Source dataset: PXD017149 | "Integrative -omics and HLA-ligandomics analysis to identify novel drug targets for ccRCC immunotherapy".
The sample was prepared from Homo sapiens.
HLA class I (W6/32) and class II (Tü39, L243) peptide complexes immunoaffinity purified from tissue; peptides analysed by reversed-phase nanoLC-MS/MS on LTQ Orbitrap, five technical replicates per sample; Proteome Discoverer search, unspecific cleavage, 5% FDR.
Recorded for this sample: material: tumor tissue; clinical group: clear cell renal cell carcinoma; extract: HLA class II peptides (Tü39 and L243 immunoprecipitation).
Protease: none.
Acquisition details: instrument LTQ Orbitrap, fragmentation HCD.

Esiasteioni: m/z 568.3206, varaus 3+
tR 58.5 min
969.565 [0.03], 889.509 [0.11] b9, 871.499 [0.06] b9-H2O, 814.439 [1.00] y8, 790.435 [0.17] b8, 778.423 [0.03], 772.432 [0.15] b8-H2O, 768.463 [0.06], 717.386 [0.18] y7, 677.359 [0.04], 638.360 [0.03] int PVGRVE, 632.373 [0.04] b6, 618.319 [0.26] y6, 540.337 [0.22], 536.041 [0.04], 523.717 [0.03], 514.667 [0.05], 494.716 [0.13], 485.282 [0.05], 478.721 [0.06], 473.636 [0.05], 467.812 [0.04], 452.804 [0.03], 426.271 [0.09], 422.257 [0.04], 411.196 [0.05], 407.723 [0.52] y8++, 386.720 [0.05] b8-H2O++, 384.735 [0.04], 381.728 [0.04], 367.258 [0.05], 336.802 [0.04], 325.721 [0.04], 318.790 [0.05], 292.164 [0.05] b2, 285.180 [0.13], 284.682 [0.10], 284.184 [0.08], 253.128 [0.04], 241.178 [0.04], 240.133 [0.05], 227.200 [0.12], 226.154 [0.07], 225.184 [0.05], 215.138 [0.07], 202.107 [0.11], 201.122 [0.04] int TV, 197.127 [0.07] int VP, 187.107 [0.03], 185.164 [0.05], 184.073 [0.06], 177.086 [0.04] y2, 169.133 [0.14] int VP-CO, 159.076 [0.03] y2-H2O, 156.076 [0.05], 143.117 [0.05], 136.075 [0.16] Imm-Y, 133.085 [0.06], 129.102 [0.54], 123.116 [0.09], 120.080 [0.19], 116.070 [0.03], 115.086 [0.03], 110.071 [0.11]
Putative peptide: YKIGGIGTVPVGRVETG, probability 90%
PTMs: none
Chemical formula: C76H127N21O23
Theoretical neutral mass: 1701.9414 Da
Error: -0.8 ppm
Share of listed intensity explained: 47%
Order taken from the database: Y1-K2, I3-I6, G7-T8, G12-E15, T16-G17